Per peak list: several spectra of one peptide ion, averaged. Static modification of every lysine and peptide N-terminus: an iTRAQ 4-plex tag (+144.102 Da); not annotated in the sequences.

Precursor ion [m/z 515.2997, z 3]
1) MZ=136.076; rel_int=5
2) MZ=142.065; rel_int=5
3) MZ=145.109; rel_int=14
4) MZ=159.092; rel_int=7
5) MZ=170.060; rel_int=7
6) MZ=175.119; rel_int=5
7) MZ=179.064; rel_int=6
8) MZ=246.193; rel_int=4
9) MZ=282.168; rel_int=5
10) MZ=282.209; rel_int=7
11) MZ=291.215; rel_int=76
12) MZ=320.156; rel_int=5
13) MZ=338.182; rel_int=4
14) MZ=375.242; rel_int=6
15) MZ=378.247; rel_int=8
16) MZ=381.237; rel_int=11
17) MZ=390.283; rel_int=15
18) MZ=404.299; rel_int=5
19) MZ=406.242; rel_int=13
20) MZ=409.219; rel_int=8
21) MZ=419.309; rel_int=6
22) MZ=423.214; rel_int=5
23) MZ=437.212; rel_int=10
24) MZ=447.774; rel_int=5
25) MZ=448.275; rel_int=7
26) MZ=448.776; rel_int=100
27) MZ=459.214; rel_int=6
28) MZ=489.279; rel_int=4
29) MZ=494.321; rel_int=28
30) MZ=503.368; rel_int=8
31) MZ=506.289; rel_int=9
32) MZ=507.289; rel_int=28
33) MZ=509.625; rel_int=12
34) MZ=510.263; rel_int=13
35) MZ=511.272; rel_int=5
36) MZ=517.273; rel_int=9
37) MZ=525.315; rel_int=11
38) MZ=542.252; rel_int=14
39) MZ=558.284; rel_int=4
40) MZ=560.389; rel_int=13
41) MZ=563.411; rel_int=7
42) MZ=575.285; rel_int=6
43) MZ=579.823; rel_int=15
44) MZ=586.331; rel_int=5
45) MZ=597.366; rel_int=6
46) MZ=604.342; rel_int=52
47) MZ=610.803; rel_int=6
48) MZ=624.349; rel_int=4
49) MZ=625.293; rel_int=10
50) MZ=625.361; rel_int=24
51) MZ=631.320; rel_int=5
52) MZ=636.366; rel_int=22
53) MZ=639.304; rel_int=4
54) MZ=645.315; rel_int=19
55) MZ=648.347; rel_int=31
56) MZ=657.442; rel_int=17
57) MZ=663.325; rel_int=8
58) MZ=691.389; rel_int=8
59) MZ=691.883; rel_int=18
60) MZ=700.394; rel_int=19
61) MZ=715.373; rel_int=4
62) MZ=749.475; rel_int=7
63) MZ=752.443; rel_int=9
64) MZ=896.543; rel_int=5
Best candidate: QLFDFGEKK (confidence 99%)
Molecular formula: C64[13C]9H114N15[15N]3O18
Calculated monoisotopic mass: 1542.8771 Da
Explained intensity: 38%
Cleavages seen: 7 of 8
Peak identities: 145.11: cleaved tag, 282.21: y2++, 291.22: y1+, 375.24: y4++, 448.78: y5++, 506.29: y6++, 509.63: parent-NH3+++, 563.41: y2+, 579.82: y7++, 631.32: b4-NH3+, 636.37: y8++, 648.35: b4+, 749.48: y4+, 896.54: y5+

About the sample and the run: In terms of species, the sample is from Plasmodium falciparum. Fragmentation was carried out by HCD.